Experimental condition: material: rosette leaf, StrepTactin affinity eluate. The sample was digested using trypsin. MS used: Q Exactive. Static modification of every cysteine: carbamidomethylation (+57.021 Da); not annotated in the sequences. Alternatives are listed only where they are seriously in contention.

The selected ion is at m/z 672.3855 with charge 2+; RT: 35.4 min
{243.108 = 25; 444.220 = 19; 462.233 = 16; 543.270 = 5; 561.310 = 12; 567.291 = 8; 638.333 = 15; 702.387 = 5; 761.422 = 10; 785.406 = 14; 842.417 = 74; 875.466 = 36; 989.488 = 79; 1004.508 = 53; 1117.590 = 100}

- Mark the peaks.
  462.23  y3+ +EWK
561.31  y4+ +V
761.42  y6+ +SL
875.47  y7+ +N
1004.51  y8+ +E
1117.59  y9+ +I

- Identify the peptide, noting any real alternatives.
  IIIENSLVEWK
P(correct): 0.99
Likely also present: GANLFGFAYGTAR [z=2] - b3+ 243.11, y5+ 567.29, y6+ 638.33, y8+ 842.42, y9+ 989.49